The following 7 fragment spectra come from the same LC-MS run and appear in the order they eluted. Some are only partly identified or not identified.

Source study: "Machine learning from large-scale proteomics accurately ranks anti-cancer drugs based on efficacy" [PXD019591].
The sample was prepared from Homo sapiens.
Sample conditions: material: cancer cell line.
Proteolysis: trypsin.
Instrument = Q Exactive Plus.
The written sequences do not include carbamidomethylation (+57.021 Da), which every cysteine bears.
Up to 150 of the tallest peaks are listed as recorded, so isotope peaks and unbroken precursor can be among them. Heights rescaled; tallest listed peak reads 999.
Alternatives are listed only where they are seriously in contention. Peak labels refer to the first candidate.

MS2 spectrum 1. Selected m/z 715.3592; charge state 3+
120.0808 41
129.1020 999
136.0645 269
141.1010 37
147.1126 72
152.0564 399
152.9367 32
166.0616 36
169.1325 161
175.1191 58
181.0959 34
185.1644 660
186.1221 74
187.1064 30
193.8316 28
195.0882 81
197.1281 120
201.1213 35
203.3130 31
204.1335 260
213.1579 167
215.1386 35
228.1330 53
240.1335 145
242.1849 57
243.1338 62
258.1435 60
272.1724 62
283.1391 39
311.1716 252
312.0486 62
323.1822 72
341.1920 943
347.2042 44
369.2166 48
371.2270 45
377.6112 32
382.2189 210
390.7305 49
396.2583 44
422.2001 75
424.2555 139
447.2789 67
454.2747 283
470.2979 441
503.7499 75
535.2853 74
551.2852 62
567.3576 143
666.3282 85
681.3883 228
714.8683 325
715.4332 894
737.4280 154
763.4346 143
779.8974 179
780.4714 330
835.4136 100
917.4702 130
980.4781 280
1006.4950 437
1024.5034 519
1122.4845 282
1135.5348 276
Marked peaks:
y1 147.1126
y2 204.1335
y3 341.1920
y4 454.2747
y7 835.4136
y10 1122.4845
b2 213.1579
b4 470.2979
b5 567.3576
b7 780.4714
b7(2+) 390.7305
b8(2+) 447.2789
y1-18 129.1020
y2-18 186.1221
y2-17 187.1064
y3-18 323.1822
y7-98 737.4280
y7-98(2+) 369.2166
y10-98 1024.5034
y17-98(2+) 917.4702
b7-17 763.4346
b7-17(2+) 382.2189
a2 185.1644
int. PV-28 169.1325
int. HG 195.0882
int. PV 197.1281
int. LE-28 215.1386
int. NL 228.1330
int. KE-18 240.1335
int. LK 242.1849
int. LE 243.1338
int. KE 258.1435
int. PVN 311.1716
int. LKE 371.2270
int. PVNL 424.2555
Best match: VLKEPVNLEGDDTS(+79.97)LIHGK
Conf.: medium
Other candidates: VLKEPVNLEGDDT(+79.97)SLIHGK - very low
From protein: Sodium-dependent neutral amino acid transporter B(0)AT2 (SLC6A15, Q9H2J7)

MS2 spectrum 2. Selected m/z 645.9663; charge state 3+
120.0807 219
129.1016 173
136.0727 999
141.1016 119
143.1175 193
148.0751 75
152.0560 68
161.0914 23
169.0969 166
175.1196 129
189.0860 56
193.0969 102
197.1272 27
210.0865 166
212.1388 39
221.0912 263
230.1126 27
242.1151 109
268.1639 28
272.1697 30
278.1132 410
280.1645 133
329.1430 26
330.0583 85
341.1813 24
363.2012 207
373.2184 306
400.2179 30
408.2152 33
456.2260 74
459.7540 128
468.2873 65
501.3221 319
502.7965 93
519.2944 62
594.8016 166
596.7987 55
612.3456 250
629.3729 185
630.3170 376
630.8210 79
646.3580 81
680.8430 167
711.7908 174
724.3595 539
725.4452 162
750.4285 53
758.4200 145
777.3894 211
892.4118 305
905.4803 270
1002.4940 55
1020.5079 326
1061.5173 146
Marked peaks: none made
Best match: not identified

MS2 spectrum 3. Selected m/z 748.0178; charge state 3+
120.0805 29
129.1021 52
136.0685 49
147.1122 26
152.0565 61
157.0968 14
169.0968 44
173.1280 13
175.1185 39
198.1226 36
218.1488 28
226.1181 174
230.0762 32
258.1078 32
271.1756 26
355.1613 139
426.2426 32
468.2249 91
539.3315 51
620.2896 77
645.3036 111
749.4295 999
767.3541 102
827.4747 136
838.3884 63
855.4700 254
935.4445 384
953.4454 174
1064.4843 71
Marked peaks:
y1 147.1122
y2 218.1488
y6 620.2896
y7 767.3541
y8 838.3884
y9 935.4445
y9(2+) 468.2249
y10 1064.4843
y12(2+) 645.3036
b9 953.4454
y1-18 129.1021
b4-98 426.2426
b5-98 539.3315
b9-98 855.4700
int. AP 169.0968
int. PQ-28 198.1226
int. PQ 226.1181
int. QE 258.1078
int. PQE 355.1613
imm F 120.0805
Best match: SRLS(+79.97)LSTGAPQEPAFSGEEAK
Conf.: low
Other candidates: S(+79.97)RLSLSTGAPQEPAFSGEEAK - very low; SRLSLS(+79.97)TGAPQEPAFSGEEAK - very low
From protein: Lysine-specific demethylase 4B (KDM4B, O94953)

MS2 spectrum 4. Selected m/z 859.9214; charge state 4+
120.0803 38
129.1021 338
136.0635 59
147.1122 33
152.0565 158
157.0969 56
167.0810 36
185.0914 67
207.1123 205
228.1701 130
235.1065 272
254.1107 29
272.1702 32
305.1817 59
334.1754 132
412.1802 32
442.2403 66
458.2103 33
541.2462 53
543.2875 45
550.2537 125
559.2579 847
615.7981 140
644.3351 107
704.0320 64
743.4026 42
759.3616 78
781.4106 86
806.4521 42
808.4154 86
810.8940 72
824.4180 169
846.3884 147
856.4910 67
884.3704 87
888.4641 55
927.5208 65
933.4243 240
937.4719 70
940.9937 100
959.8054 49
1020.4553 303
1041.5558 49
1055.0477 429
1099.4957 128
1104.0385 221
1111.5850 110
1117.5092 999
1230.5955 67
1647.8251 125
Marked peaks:
y1 147.1122
y3 305.1817
y4 442.2403
y5 543.2875
y6 644.3351
y7 759.3616
y8 846.3884
y9 933.4243
y10 1020.4553
y11 1117.5092
y11(2+) 559.2579
y12 1230.5955
y12(2+) 615.7981
b2 235.1065
b3 334.1754
b7 743.4026
b8 856.4910
b9 927.5208
b20(2+) 1104.0385
y1-18 129.1021
y9-18(2+) 458.2103
y11-18 1099.4957
y11-18(2+) 550.2537
b18-98(2+) 940.9937
b20-98(2+) 1055.0477
b21-98(2+) 1111.5850
a2 207.1123
int. PS-28 157.0969
int. PS-18 167.0810
int. PS 185.0914
int. VK 228.1701
imm F 120.0803
Best match: SFVKPPSLANLDKVNSNS(+79.97)LDLPSSSDTTHASK
Conf.: low
Other candidates: SFVKPPSLANLDKVNS(+79.97)NSLDLPSSSDTTHASK - low
From protein: Neuron navigator 1 (NAV1, Q8NEY1)

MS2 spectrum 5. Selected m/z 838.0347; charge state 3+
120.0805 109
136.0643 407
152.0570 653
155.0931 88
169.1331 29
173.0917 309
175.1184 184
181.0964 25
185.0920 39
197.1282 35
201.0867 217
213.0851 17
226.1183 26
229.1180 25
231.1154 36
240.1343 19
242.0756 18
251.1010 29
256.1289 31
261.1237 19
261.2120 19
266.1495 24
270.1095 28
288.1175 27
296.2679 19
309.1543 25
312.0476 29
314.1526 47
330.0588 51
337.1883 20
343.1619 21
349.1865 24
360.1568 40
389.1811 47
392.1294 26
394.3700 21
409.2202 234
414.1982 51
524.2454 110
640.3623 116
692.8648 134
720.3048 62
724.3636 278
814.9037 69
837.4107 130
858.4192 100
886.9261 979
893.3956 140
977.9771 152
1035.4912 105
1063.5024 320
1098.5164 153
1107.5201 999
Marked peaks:
y1 175.1184
y3 409.2202
y4 524.2454
y6 724.3636
y11(2+) 692.8648
y13(2+) 814.9037
y14(2+) 858.4192
y15(2+) 886.9261
b2 201.0867
b3 288.1175
y17-98(2+) 977.9771
y18-98(2+) 1035.4912
y20-98(2+) 1107.5201
b3-18 270.1095
a2 173.0917
int. DL 229.1180
int. YS 251.1010
Best match: AESGDS(+79.97)LGSEDRDLLYSIDAYR
Conf.: high
Modified residues: phosphorylation on S6 | Precursor mass error: +0.8 ppm | Matched intensity: 58% | Backbone bonds with an ion: 10 of 21 | From protein: Anillin (ANLN, Q9NQW6)

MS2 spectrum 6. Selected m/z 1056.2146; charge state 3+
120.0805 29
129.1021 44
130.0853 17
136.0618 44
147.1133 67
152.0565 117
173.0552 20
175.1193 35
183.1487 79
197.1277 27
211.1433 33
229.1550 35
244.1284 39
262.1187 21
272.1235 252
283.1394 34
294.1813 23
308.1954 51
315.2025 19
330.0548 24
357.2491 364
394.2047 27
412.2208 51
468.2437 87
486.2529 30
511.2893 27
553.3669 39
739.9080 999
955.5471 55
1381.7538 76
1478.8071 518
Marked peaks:
y1 147.1133
y3 357.2491
y5 553.3669
y9 955.5471
y13 1381.7538
y14 1478.8071
y14(2+) 739.9080
b2 173.0552
b3 272.1235
b5 486.2529
y1-18 129.1021
y1-17 130.0853
b5-18 468.2437
a3 244.1284
int. PL-28 183.1487
int. VP 197.1277
int. PL 211.1433
int. VPP 294.1813
int. PPL 308.1954
int. PAKD 412.2208
int. PAKDV 511.2893
Best match: DGVLTLANNVT(+79.97)PAKDVPPLSETEATPVPIK
Conf.: fairly high
Modified residues: phosphorylation on T11 | Precursor mass error: +0.3 ppm | Matched intensity: 88% | Backbone bonds with an ion: 9 of 29 | From protein: Microtubule-associated protein 4 (MAP4, P27816)

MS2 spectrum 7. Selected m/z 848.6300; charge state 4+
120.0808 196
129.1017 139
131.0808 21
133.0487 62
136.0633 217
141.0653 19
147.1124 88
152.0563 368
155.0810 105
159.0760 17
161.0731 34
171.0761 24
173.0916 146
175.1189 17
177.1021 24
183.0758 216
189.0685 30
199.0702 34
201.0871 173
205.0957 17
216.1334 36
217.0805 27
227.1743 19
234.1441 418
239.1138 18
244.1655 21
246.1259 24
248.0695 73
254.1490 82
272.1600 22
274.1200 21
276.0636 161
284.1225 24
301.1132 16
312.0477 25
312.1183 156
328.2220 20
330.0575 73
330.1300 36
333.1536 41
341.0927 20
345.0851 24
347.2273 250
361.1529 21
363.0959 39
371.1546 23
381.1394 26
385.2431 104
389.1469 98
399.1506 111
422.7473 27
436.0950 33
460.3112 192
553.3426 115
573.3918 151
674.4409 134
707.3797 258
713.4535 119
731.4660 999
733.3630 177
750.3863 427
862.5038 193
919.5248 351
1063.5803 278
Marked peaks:
y1 147.1124
y2 234.1441
y3 347.2273
y4 460.3112
y5 573.3918
y6 674.4409
y7 731.4660
y8 862.5038
y9 919.5248
y11 1063.5803
b2 201.0871
b3 330.1300
y1-18 129.1017
y2-18 216.1334
y7-18 713.4535
y8-18(2+) 422.7473
b2-18 183.0758
b3-18 312.1183
b4-18 399.1506
a2 173.0916
int. GT-28 131.0808
int. GT-18 141.0653
int. GT 159.0760
int. GM-28 161.0731
int. GF-28 177.1021
int. GM 189.0685
int. ES-18 199.0702
int. GF 205.0957
int. ES 217.0805
int. LL 227.1743
int. TH 239.1138
int. CL-28 246.1259
int. SC 248.0695
int. GTL-18 254.1490
int. GTL 272.1600
int. CL 274.1200
int. CD 276.0636
int. TLL 328.2220
int. QGF 333.1536
int. SCD-18 345.0851
int. SCD 363.0959
int. GTLL 385.2431
int. DCL 389.1469
int. CDC 436.0950
imm F 120.0808
Best match: EAESCDCLQGFQLTHS(+79.97)LGGGTGSGMGTLLISK
Conf.: very low
Other candidates: EAES(+79.97)CDCLQGFQLTHSLGGGTGSGMGTLLISK - very low; EAESCDCLQGFQLT(+79.97)HSLGGGTGSGMGTLLISK - very low; EAES(+79.97)CDCLQGFQLTHSLGGGTGSGMGTLLLSK - very low